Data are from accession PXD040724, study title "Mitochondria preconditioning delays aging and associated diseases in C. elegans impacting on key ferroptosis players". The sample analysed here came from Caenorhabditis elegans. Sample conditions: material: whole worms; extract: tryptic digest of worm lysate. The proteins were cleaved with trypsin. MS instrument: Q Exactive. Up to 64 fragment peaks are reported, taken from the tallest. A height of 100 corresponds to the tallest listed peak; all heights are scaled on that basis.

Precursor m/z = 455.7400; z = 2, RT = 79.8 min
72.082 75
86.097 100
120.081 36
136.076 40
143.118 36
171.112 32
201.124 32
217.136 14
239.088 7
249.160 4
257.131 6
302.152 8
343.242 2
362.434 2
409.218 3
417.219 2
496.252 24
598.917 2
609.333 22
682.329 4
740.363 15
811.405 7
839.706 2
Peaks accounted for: 409.218 [y3] | 496.252 [y4] | 609.333 [y5] | 811.405 [y7] | 171.112 [b2] | 302.152 [b3] | 143.118 [a2] | 201.124 [int LS] | 72.082 [Imm-V] | 86.097 [Imm-L/I] | 120.081 [Imm-F]
Putative peptide: VAMLSFSR
Estimated probability: 90%
Calculated mass: 909.4742 Da; Precursor mass error: -9.6 ppm; Share of listed intensity explained: 79%; Bonds covered: 5 of 7; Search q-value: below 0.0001; Protein match: NAD(P)-binding protein (dhs-12, G5EG13); Location: 180-187; Species: Caenorhabditis elegans; Precursor neutral mass: 909.465 Da; Residues the ladder does not order: F6-R8